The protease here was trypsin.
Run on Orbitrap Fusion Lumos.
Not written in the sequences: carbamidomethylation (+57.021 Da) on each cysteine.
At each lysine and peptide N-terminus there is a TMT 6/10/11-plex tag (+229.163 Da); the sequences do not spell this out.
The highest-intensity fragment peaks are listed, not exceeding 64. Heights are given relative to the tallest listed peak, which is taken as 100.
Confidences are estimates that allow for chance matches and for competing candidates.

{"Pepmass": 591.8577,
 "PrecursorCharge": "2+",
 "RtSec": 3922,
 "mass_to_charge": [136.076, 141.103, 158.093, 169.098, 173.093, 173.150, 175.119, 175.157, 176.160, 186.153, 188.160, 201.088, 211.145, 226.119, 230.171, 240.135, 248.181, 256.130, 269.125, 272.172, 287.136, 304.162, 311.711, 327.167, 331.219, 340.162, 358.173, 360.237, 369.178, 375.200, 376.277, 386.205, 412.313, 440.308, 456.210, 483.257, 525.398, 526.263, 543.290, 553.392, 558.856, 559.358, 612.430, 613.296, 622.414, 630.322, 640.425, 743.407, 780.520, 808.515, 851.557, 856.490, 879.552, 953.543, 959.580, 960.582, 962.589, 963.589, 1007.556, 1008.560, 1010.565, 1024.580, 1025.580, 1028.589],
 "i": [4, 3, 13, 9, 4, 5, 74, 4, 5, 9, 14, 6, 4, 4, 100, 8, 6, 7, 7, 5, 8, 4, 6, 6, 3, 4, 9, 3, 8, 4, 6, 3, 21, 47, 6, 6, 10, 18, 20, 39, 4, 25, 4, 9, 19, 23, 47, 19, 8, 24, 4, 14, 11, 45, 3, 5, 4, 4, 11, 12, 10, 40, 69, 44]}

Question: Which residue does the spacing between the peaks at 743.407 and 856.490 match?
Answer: Difference 113.083, in line with leucine or isoleucine (L/I) (residue mass 113.084).

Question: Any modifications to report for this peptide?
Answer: Modifications to report: none.

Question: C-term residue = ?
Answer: The residue is arginine (R).

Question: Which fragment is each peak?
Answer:
  230.17 whole tag
  175.12 y1
  440.31 b2
  640.43 b4
  553.39 b3
  808.52 b6
  630.32 y6
  412.31 a2
  543.29 y5
  743.41 y7
  622.41 b4-H2O
  526.26 y5-NH3
  856.49 y8
  158.09 y1-NH3
  879.55 b7
  525.40 a3
  358.17 y3-NH3
  613.30 y6-NH3
  169.10 int(PA)
  240.14 int(PAA)
  780.52 a6
  287.14 y2-NH3
  369.18 int(PAAE)
  256.13 int(SPA)
  327.17 int(SPAA)
  201.09 int(AE)
  851.56 a7
  612.43 a4
  304.16 y2
  375.20 y3
  173.09 int(AE-CO)
  141.10 int(PA-CO)

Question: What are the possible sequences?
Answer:
  PLISPAAER | 0.99

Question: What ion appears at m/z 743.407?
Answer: m/z 743.407 is due to y7, that is, the last 7 residues (ISPAAER), charge 1+.

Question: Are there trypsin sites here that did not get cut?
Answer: No missed sites.